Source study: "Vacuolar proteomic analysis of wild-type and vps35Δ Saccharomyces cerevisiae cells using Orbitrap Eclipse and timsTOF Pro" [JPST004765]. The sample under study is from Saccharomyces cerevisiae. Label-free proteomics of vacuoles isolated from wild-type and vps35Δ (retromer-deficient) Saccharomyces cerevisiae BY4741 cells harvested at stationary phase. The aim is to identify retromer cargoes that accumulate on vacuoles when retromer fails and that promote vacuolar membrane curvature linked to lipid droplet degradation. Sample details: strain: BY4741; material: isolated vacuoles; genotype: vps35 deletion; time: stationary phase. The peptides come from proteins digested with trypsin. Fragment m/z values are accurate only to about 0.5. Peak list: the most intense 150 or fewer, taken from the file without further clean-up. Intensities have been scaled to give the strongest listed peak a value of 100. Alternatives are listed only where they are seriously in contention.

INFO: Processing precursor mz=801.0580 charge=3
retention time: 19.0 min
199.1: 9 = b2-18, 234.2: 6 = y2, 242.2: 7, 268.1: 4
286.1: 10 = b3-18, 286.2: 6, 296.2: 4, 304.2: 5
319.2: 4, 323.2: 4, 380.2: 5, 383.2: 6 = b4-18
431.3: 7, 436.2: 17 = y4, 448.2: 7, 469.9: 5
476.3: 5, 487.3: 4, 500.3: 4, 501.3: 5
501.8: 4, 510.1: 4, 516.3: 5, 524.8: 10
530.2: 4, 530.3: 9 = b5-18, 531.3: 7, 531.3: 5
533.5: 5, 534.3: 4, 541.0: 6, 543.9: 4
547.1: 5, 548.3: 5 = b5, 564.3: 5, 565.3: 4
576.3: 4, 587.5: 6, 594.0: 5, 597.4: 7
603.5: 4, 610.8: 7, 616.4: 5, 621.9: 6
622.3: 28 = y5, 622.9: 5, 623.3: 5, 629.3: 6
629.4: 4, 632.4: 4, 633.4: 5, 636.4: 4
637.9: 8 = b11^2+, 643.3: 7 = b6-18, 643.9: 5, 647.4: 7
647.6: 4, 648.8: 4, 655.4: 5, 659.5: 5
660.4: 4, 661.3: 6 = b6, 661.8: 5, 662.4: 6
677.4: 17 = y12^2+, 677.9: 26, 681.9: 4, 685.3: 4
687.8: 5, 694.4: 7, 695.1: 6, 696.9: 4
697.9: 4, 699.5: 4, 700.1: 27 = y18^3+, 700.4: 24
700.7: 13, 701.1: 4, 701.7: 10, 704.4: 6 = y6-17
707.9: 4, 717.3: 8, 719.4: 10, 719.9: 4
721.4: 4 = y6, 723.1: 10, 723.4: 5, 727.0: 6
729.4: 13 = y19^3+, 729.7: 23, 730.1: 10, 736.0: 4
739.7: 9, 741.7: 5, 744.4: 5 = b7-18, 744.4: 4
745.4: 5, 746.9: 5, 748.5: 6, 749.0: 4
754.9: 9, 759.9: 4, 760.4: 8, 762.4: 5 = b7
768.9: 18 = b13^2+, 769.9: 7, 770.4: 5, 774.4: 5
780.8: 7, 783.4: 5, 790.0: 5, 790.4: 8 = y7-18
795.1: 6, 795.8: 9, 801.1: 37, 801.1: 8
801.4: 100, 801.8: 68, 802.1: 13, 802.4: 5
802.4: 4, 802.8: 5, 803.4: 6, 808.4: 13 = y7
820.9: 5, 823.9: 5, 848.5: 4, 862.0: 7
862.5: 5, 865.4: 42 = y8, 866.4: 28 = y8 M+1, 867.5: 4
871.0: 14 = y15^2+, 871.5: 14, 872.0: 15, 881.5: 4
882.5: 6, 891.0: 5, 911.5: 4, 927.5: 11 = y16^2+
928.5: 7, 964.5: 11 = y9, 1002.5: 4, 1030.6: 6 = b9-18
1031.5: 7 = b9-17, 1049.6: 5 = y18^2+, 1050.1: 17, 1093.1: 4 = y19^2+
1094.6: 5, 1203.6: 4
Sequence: ESSPFLTK[+57.0215]TPEYVGSVWDSSK, 75%
Observed mass: 2400.152 Da